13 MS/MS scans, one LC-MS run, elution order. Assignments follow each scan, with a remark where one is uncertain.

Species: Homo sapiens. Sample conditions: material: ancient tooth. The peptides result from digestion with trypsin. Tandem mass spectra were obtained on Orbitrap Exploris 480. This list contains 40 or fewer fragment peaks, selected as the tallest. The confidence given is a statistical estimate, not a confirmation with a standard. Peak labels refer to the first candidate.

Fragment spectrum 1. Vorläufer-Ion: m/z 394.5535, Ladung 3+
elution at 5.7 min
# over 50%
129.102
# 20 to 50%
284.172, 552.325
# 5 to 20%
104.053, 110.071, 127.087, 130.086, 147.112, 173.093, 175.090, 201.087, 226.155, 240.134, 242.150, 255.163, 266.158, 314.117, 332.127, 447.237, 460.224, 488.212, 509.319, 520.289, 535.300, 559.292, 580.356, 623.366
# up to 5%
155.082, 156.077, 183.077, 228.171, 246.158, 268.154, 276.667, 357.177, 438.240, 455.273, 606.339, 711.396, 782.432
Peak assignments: 147.112 y1 +K, 284.172 y2 +H, 455.273 y3 +K[Carbamyl], 552.325 y4 +P, 276.667 y4^2+, 623.366 y5 +A, 228.171 b2 +VK, 559.292 b5 +EAM, 129.102 y1-18, 130.086 y1-17, 535.300 y4-17, 268.154 y4-17^2+, 606.339 y5-17, 314.117 internal EAM-18, 332.127 internal EAM, 460.224 internal KEAM, 104.053 immonium M, 110.071 immonium H
Peptide: VKEAMAPK[Carbamyl]HK
Conf.: 90%
Theoretical neutral mass: 1180.6387 Da | Neutral mass: 1180.639 Da

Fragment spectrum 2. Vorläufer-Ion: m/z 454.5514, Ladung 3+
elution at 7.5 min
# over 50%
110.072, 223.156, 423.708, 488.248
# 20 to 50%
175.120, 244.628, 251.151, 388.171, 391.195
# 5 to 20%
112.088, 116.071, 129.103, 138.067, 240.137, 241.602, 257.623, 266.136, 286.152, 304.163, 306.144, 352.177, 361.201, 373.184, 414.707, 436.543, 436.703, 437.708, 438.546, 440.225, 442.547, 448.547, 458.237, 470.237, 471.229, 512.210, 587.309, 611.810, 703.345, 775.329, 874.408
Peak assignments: 175.120 y1 +R, 304.163 y2 +E, 391.195 y3 +S, 488.248 y4 +P, 244.628 y4^2+, 251.151 b2 +HI, 775.329 b6, 388.171 b6^2+, 874.408 b7 +V, 437.708 b7^2+, 286.152 y2-18, 373.184 y3-18, 470.237 y4-18, 361.201 b3-18, 223.156 a2, 448.547 precursor-18^3+, 110.072 immonium H, 112.088 immonium R-17
Peptide: HIQKEDVPSER with an aluminium ion in place of three protons (+23.958 Da); the site is not settled
Conf.: 90%
Neutral mass: 1360.632 Da

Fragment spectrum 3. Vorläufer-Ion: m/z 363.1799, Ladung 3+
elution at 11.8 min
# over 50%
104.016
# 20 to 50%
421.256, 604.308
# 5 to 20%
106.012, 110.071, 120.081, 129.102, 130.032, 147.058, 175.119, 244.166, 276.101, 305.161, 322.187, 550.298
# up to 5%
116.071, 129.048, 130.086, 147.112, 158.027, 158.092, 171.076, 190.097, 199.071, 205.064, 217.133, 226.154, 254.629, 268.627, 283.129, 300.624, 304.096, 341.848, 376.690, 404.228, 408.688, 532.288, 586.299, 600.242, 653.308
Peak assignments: 147.112 y1 +K, 244.166 y2 +P, 600.242 b4, 300.624 b4^2+, 129.102 y1-18, 130.086 y1-17, 226.154 y2-18, 341.848 precursor-64^3+, 110.071 immonium H, 120.081 immonium F
Peptide: HK[Carboxymethyl]EM[Oxidation]PFPK
Conf.: 30%
Competing matches: another sequence or form 70%
Neutral mass: 1086.518 Da

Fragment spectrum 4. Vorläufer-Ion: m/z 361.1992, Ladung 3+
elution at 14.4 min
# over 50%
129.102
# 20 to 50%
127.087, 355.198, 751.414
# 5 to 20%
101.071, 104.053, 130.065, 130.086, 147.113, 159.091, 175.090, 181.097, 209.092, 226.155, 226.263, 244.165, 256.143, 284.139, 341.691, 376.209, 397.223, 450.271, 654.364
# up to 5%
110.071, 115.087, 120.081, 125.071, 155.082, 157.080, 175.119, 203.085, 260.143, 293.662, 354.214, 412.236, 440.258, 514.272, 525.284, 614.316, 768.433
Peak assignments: 147.113 y1 +K, 244.165 y2 +P, 355.198 y3 +Q[Ammonia-loss], 654.364 y5 +WI, 751.414 y6 +P, 376.209 y6^2+, 440.258 y7^2+ +K, 203.085 b2 +AM, 614.316 b5 +KPW, 129.102 y1-18, 130.086 y1-17, 226.155 y2-18, 450.271 y4-18, 175.090 a2, 397.223 internal PWI, 412.236 internal KPW, 104.053 immonium M, 159.091 immonium W
Peptide: AMKPWIQ[Ammonia-loss]PK
Conf.: 60%
Competing matches: another sequence or form 40%
Neutral mass: 1080.576 Da

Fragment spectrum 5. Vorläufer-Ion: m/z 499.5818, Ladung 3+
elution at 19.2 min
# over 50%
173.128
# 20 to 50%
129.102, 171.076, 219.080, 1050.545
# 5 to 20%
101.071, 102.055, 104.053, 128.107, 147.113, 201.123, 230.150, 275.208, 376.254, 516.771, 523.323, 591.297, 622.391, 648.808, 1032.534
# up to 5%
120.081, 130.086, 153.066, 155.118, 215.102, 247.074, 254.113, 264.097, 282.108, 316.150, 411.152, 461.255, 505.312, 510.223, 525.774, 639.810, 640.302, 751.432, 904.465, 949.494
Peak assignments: 147.113 y1 +K, 275.208 y2 +K, 376.254 y3 +T, 523.323 y4 +F, 622.391 y5 +V, 751.432 y6 +E, 461.255 y8^2+ +S[Dehydrated]T, 1050.545 y9 +E, 525.774 y9^2+, 591.297 y10^2+ +M, 648.808 y11^2+ +D, 201.123 b2 +TV, 316.150 b3 +D, 129.102 y1-18, 130.086 y1-17, 505.312 y4-18, 1032.534 y9-18, 516.771 y9-18^2+, 639.810 y11-18^2+, 640.302 y11-17^2+, 173.128 a2, 153.066 internal S[Dehydrated]T-18, 171.076 internal S[Dehydrated]T, 215.102 internal VD, 219.080 internal DM-28, 230.150 internal TK, 247.074 internal DM, 102.055 immonium E, 104.053 immonium M, 120.081 immonium F
Peptide: TVDMES[Dehydrated]TEVFTKK
Conf.: 45%
Competing matches: TVDMEST[Dehydrated]EVFTKK 40%; another sequence or form 15%
Neutral mass: 1495.724 Da

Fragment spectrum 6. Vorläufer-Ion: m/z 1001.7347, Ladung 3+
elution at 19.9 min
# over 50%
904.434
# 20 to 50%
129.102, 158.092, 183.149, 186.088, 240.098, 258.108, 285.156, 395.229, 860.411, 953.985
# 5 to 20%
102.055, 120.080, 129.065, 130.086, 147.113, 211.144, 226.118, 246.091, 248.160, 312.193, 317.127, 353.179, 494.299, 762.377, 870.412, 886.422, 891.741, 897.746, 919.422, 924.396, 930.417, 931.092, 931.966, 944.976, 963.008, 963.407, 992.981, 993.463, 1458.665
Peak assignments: nothing assigned
Peptide: no reliable match
Neutral mass: 3002.182 Da

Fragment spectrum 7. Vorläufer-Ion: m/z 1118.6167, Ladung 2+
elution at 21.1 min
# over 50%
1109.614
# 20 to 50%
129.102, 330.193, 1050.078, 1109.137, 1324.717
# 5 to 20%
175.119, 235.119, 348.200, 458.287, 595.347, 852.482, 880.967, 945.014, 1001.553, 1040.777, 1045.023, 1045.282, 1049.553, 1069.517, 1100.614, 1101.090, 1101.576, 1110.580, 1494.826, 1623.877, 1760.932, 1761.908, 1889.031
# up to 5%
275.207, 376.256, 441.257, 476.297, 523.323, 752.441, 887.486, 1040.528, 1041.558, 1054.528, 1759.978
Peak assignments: 175.119 y1 +R, 1324.717 y11, 1494.826 y13 +GL, 1623.877 y14 +Q[Deamidated], 1760.932 y15 +H, 880.967 y15^2+, 1889.031 y16 +K, 945.014 y16^2+, 1001.553 y17^2+ +I, 1050.078 y18^2+ +P, 235.119 b2 +HP, 348.200 b3 +I, 476.297 b4 +K, 1041.558 y18-17^2+, 330.193 b3-18, 458.287 b4-18, 595.347 b5-18, 1109.614 precursor-18^2+
Peptide: HPIKHQ[Deamidated]GLPQEVLNENLLR
Conf.: 90%
Theoretical neutral mass: 2235.2124 Da | Neutral mass: 2235.219 Da

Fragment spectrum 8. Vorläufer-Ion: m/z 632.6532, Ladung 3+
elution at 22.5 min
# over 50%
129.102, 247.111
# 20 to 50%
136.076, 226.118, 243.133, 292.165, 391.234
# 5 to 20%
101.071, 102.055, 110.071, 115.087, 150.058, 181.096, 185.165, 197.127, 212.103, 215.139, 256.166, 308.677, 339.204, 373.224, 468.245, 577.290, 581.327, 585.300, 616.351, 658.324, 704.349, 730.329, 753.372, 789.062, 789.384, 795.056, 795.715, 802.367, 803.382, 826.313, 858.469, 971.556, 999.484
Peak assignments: 753.372 y13^2+, 292.165 b2 +YK, 391.234 b3 +V, 616.351 b5 +PQ, 308.677 b5^2+, 858.469 b7 +LE, 971.556 b8 +I, 373.224 b3-18, 339.204 internal PQL, 468.245 internal PQLE, 581.327 internal PQLEI, 101.071 immonium Q, 102.055 immonium E, 136.076 immonium Y
Peptide: YKVPQLEIVPNSAEER, carrying an aluminium ion in place of three protons (+23.958 Da) at an undetermined site
Conf.: 40%
Competing matches: another sequence or form 60%
Neutral mass: 1894.938 Da

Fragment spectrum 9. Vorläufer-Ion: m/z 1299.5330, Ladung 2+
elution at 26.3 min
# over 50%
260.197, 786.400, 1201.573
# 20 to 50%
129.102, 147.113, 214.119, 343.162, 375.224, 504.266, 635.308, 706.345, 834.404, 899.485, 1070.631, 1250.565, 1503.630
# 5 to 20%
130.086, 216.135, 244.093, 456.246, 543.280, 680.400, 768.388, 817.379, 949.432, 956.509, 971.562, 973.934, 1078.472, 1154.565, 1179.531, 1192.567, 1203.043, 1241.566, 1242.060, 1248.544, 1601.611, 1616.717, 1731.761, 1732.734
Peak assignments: 147.113 y1 +K, 260.197 y2 +I, 375.224 y3 +D, 504.266 y4 +E, 635.308 y5 +M, 706.345 y6 +A, 834.404 y7 +Q, 949.432 y8 +D, 1078.472 y9 +E, 1179.531 y10 +T, 214.119 b2 +VN, 343.162 b3 +E, 456.246 b4 +L, 543.280 b5 +S, 786.400 b7 +KD, 899.485 b8 +I, 956.509 b9 +G, 129.102 y1-18, 130.086 y1-17, 817.379 y7-17, 1248.544 y11-98, 1601.611 y14-98, 768.388 b7-18, 1154.565 b11-98, 216.135 internal SK, 244.093 internal NE
Peptide: VNELSKDIGS[Phospho]ES[Phospho]TEDQAMEDIK
Conf.: 90%
Competing matches: VNELSKDIGS[Phospho]EST[Phospho]EDQAMEDIK 10%
Theoretical neutral mass: 2597.0493 Da | Neutral mass: 2597.051 Da

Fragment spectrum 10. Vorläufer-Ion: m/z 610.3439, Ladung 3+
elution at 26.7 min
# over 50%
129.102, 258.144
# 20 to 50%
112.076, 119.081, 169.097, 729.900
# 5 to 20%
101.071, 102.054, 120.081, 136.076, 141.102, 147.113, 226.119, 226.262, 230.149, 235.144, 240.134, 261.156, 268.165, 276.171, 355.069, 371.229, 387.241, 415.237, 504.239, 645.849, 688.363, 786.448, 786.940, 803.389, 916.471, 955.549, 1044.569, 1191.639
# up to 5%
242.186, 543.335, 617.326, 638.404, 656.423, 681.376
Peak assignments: 147.113 y1 +K, 261.156 y2 +N, 504.239 y4 +NE, 617.326 y5 +L, 688.363 y6 +A, 803.389 y7 +D, 916.471 y8 +I, 1044.569 y9 +K, 1191.639 y10 +F, 645.849 y11^2+ +V, 681.376 y12^2+ +A, 729.900 y13^2+ +P, 786.448 y14^2+ +I, 258.144 b2 +TK[Formyl], 371.229 b3 +I, 129.102 y1-18, 240.134 b2-18, 230.149 a2, 141.102 internal PA-28, 169.097 internal PA, 242.186 internal KI, 268.165 internal PAV, 276.171 internal FK, 415.237 internal PAVF, 102.054 immonium E, 120.081 immonium F
Peptide: TK[Formyl]IPAVFKIDALNENK
Conf.: 85%
Competing matches: another sequence or form 15%
Theoretical neutral mass: 1828.0094 Da | Neutral mass: 1828.010 Da

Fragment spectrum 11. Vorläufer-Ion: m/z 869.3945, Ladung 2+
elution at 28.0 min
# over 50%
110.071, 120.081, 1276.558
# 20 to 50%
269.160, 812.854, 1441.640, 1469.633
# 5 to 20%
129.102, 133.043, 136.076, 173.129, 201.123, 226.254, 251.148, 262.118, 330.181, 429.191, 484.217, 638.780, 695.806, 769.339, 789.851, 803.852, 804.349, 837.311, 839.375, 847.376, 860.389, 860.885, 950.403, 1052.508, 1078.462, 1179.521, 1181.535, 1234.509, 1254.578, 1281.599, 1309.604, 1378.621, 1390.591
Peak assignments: 269.160 y2 +HI, 429.191 y3 +C[Carbamidomethyl], 837.311 y6 +E[Cation:Na]EQ, 950.403 y7 +L, 1078.462 y8 +Q, 1179.521 y9 +T, 1276.558 y10 +P, 638.780 y10^2+, 1390.591 y11 +N, 695.806 y11^2+, 769.339 y12^2+ +F, 812.854 y13^2+ +S, 201.123 b2 +LS, 1052.508 b9, 1181.535 b10 +E, 1309.604 b11 +Q, 1469.633 b12 +C[Carbamidomethyl], 803.852 b13^2+ +H, 251.148 y2-18, 804.349 y13-17^2+, 330.181 b3-18, 173.129 a2, 1281.599 a11, 1441.640 a12, 860.389 precursor-18^2+, 860.885 precursor-17^2+, 262.118 internal FN, 110.071 immonium H, 120.081 immonium F, 133.043 immonium C(cam)
Peptide: LSFNPTQLEEQC[Carbamidomethyl]HI, carrying a sodium ion in place of a proton (+21.982 Da) at an undetermined site
Conf.: 90%
Neutral mass: 1736.774 Da

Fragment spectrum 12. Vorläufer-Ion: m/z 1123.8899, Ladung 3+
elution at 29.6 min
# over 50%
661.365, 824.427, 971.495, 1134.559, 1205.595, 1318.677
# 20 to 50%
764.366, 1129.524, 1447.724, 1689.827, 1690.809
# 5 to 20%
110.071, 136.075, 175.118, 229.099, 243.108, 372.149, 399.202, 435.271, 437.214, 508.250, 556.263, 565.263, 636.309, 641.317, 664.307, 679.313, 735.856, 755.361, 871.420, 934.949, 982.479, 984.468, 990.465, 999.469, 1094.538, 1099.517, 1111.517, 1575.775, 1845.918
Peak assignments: 175.118 y1 +R, 435.271 y3 +LF, 661.365 y5 +PE, 824.427 y6 +Y, 971.495 y7 +F, 1134.559 y8 +Y, 1205.595 y9 +A, 1318.677 y10 +L, 1447.724 y11 +E, 1575.775 y12 +Q, 1689.827 y13 +N, 1845.918 y15 +GV, 437.214 b4, 508.250 b5 +A, 636.309 b6 +Q, 764.366 b7 +Q, 229.099 internal PM, 243.108 internal NQ, 372.149 internal NQE, 399.202 internal PMIG, 110.071 immonium H, 136.075 immonium Y
Peptide: EGIHAQQK[Hex]EPMIGVNQELAYFYPELFR
Conf.: 90%
Theoretical neutral mass: 3368.6387 Da | Neutral mass: 3368.648 Da

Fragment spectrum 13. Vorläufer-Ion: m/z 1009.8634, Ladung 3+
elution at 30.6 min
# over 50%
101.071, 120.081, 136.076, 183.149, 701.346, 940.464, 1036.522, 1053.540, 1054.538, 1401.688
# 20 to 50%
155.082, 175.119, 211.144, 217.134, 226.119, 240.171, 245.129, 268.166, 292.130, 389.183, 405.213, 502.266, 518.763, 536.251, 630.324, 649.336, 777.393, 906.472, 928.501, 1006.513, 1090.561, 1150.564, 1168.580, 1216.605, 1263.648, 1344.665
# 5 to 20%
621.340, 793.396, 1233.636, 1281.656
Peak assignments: 175.119 y1 +R, 1090.561 y7, 245.129 b2 +FP, 536.251 b4 +QY, 649.336 b5 +L, 777.393 b6 +Q, 940.464 b7 +Y, 1053.540 b8 +L, 1216.605 b9 +Y, 1344.665 b10 +Q, 1401.688 b11 +G, 1036.522 b8-17, 217.134 a2, 621.340 a5, 155.082 internal GP, 183.149 internal PI-28, 211.144 internal PI, 226.119 internal PQ, 268.166 internal GPI, 292.130 internal QY, 389.183 internal PQY, 405.213 internal QYL, 502.266 internal PQYL, 630.324 internal PQYLQ, 101.071 immonium Q, 120.081 immonium F, 136.076 immonium Y
Peptide: FPQYLQYLYQGPIVLNPWDQVK[Hex]R
Conf.: 75%
Competing matches: PFQYLQYLYQGPIVLNPWDQVK[Hex]R 15%
Neutral mass: 3026.568 Da